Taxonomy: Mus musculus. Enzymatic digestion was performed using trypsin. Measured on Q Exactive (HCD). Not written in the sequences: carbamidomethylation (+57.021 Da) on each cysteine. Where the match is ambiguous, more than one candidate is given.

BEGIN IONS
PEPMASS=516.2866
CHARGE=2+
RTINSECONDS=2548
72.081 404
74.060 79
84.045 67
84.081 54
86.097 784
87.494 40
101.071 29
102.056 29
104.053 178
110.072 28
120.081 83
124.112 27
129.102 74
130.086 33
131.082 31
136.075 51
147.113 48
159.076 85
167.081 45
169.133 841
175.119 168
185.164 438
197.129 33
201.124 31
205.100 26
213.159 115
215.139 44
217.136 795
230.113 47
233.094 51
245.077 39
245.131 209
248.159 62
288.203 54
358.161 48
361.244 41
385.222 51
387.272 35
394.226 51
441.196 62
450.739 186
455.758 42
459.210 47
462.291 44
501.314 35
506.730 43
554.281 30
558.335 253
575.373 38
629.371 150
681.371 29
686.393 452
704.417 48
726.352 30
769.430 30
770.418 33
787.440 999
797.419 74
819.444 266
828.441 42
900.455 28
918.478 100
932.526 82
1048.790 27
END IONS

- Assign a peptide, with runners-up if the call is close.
  LMTGAGNVLR 99%

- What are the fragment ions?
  [(787.440, "y8"), (217.136, "a2"), (86.097, "Imm-L/I"), (686.393, "y7"), (185.164, "int VL-CO"), (72.081, "Imm-V"), (558.335, "y5"), (245.131, "b2"), (450.739, "y9-H2O++"), (104.053, "Imm-M"), (175.119, "y1"), (629.371, "y6"), (213.159, "int VL"), (918.478, "y9"), (159.076, "int TG"), (74.060, "Imm-T"), (288.203, "y2"), (385.222, "y8-H2O++"), (233.094, "int MT"), (394.226, "y8++"), (230.113, "int TGA"), (501.314, "y4"), (387.272, "y3"), (770.418, "y8-NH3"), (131.082, "int TG-CO"), (726.352, "b8-H2O"), (769.430, "y8-H2O"), (205.100, "int MT-CO")]